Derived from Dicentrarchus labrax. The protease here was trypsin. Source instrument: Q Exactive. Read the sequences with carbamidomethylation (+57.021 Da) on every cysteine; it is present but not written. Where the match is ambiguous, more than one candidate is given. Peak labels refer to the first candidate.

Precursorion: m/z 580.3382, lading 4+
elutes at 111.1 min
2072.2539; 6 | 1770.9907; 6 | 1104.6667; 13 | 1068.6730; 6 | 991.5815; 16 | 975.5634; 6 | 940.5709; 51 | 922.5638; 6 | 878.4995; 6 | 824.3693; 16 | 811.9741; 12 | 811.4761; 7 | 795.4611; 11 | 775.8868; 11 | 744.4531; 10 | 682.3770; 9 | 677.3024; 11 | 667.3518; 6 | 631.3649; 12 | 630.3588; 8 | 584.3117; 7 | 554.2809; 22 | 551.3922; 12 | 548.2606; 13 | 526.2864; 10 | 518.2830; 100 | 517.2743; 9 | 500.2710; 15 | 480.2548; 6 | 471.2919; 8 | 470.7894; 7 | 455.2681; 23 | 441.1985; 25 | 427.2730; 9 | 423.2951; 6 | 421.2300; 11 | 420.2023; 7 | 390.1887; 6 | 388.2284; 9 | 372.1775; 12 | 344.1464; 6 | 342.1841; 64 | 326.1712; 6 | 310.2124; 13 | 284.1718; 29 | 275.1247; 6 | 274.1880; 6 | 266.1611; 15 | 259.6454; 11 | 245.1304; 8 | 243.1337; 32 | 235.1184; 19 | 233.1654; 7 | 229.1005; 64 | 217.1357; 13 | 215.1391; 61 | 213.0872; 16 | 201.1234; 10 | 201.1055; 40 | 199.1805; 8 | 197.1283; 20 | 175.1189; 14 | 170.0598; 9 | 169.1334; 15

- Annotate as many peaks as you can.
  a2 = 215.1391, b2 = 243.1337, y4²⁺ = 259.6454, y2-H2O = 266.1611, y2 = 284.1718, internal PVL = 310.2124, internal LPD = 326.1712, internal PMI = 342.1841, internal DLD = 344.1464, internal PHH = 372.1775, y3 = 421.2300, internal PVLI = 423.2951, internal PDLD = 441.1985, internal PMIL = 455.2681, y8²⁺ = 470.7894, y8²⁺ iso1 = 471.2919, y4-H2O = 500.2710, y4 = 518.2830, internal PDLDL = 554.2809, b5 = 584.3117, y5 = 631.3649, internal PMILPD = 667.3518, internal PDLDLK = 682.3770, y6 = 744.4531, y14²⁺ = 811.4761, y14²⁺ iso1 = 811.9741, y8 = 940.5709, y9 = 1068.6730

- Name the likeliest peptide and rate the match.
  1. IEPMILPDLDLKPVLIPHHK - 99%

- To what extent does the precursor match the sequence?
  The theoretical m/z is 580.3381, which gives an error of +0.2 ppm.